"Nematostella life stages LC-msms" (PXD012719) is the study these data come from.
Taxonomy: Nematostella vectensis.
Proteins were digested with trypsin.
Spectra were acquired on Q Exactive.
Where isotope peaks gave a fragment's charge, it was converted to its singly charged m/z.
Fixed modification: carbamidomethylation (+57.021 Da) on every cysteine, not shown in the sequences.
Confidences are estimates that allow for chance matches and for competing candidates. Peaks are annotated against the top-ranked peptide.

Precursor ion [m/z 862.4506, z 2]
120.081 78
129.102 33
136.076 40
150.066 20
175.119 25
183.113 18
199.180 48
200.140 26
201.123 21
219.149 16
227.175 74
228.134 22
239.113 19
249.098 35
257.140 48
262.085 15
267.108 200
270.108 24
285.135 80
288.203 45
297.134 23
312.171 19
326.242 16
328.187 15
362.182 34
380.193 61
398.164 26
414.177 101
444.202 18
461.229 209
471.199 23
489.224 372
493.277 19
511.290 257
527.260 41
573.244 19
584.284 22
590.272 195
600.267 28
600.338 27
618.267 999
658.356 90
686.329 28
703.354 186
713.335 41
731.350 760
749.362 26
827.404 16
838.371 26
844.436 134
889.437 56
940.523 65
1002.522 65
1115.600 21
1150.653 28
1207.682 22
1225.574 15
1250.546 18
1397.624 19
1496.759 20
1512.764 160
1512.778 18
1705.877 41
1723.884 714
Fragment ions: 175.119 = y1, 940.523 = y8, 1150.653 = y10, 1207.682 = y11, 1496.759 = y14, 228.134 = b2, 200.140 = a2
Proposed peptides:
- QVDSSGPLPDILQQAR	0.90
Chemical formula: C73H122N22O26; Mass error: -2.0 ppm; Explained intensity: 3%; Bonds covered: 5 of 15; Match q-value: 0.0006; Protein: Peptidase S1 domain-containing protein (NEMVEDRAFT_v1g140545, A7T0K9); Location: 136-151; Order not shown by the fragments: Q1-V2, D3-S5, P7-L8, P9-A15